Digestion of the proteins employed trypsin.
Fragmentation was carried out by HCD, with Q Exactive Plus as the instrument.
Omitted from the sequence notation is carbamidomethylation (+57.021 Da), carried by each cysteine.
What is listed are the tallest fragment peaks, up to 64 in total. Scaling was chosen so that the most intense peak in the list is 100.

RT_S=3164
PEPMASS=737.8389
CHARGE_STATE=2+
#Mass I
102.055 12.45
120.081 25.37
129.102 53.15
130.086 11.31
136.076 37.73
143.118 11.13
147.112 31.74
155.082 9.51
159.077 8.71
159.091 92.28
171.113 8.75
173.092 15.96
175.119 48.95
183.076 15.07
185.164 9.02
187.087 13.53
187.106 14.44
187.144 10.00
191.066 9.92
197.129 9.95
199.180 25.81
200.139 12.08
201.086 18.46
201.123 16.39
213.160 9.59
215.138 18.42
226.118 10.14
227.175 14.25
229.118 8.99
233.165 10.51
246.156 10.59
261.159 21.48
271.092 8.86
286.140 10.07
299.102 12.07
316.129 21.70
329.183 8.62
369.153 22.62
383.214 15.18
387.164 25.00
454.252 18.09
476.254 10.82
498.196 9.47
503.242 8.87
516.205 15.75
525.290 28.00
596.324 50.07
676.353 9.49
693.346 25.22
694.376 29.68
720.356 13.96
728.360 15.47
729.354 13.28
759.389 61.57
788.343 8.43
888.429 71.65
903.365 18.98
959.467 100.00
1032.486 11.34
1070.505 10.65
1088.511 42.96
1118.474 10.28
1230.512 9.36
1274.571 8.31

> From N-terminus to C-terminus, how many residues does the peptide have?
It has 13 residues.

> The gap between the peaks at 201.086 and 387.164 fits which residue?
Taking the difference yields 186.078, in agreement with tryptophan (W), residue mass 186.079.

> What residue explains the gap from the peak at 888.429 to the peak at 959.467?
The spacing of 71.038 matches alanine (A), whose residue mass is 71.037.

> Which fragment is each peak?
[(175.119, "y1"), (246.156, "y2"), (383.214, "y3"), (454.252, "y4"), (525.290, "y5"), (596.324, "y6"), (759.389, "y7"), (888.429, "y8"), (959.467, "y9"), (1088.511, "y10"), (201.086, "b2"), (387.164, "b3"), (516.205, "b4"), (1070.505, "y10-H2O"), (183.076, "b2-H2O"), (369.153, "b3-H2O"), (498.196, "b4-H2O"), (102.055, "a1"), (173.092, "a2"), (316.129, "internal WE"), (136.076, "immonium Y"), (159.091, "immonium W")]

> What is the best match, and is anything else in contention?
EAWEAEYAAAHAR - firm, 99%